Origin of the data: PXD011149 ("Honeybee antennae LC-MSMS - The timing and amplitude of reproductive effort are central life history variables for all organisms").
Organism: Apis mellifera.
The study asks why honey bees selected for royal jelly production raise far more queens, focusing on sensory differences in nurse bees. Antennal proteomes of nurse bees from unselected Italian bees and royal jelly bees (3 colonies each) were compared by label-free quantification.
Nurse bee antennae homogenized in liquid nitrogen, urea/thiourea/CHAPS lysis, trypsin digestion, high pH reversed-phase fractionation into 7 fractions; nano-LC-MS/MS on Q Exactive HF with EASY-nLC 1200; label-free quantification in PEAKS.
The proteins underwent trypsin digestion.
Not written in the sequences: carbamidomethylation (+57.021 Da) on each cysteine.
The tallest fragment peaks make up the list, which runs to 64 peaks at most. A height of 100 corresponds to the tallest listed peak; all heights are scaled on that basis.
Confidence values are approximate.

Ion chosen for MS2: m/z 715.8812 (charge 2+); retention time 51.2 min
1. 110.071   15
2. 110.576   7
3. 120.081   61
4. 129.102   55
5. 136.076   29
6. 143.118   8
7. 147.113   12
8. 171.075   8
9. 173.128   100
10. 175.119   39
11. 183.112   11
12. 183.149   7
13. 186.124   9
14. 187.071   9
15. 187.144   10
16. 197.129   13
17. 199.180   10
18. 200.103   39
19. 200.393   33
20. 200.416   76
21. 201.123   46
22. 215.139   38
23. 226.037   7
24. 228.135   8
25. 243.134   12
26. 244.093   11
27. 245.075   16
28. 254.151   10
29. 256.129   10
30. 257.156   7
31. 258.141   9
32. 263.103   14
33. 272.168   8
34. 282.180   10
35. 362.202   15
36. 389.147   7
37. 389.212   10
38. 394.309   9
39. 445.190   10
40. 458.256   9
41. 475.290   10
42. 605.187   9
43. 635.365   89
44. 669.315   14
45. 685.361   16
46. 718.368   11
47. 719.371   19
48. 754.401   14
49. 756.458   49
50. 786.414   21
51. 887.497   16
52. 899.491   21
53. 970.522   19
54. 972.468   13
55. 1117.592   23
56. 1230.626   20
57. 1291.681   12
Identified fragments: 147.113 y1; 362.202 y3; 475.290 y4; 756.458 y7; 887.497 y8; 1230.626 y11; 201.123 b2; 445.190 b4; 129.102 y1-H2O; 458.256 y4-NH3; 183.112 b2-H2O; 173.128 a2; 282.180 PAL internal
ID: TVEDVMPALITNK, 0.99
PTMs: none | Calculated mass: 1429.7487 Da | Precursor mass error: -0.6 ppm | Intensity explained: 30% | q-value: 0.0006 | Source protein: Probable prefoldin subunit 2 (726085, A0A7M7GSN0) | Measured neutral mass: 1429.748 Da | Stretches of unproven order: T1-V2, E3-D4, P7-L9, T11-N12